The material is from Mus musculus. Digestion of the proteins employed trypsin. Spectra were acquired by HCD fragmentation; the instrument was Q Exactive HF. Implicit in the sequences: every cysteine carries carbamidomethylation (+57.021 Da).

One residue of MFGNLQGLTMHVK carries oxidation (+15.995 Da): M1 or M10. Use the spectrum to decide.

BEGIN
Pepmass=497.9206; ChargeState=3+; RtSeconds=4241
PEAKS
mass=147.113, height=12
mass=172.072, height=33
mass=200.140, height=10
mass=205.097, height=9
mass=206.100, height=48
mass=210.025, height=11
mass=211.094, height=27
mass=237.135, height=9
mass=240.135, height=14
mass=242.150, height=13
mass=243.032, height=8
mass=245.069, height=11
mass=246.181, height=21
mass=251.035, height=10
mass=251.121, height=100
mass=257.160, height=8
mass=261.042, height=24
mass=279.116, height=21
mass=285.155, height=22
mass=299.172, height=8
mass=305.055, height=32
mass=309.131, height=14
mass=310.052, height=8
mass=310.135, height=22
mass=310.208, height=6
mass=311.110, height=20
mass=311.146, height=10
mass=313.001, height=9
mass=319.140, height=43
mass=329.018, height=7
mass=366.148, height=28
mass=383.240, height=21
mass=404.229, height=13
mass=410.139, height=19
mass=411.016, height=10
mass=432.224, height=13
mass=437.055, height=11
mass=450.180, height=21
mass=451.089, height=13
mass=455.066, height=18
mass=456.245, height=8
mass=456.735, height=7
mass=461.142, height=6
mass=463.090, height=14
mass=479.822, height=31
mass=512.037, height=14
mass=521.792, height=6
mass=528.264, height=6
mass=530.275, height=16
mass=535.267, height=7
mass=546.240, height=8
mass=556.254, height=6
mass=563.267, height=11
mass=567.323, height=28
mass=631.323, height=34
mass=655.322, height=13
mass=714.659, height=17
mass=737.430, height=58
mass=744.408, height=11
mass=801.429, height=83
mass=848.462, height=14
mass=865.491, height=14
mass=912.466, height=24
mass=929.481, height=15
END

Localization to M10 is in line with b4 at 450.180, y5 at 631.323 and y7 at 801.429; localization to M1 is not. The modification resides on M10; written in full, MFGNLQGLTM[Oxidation]HVK.

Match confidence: high
Peak annotations: 251.121: a2, 801.429: y7, 737.430: y7-CH4SO, 319.140: internal FGN, 631.323: y5, 567.323: y5-CH4SO, 912.466: y8-NH3, 285.155: internal GNL, 450.180: b4, 246.181: y2, 279.116: b2, 383.240: y3, 530.275: y4, 929.481: y8, 865.491: y8-CH4SO, 432.224: internal FGNL, 147.113: y1, 563.267: b5, 744.408: y6, 456.245: y8-H2O++, 299.172: internal LQG, 546.240: b5-NH3, 456.735: y8-NH3++, 535.267: a5, 521.792: y9++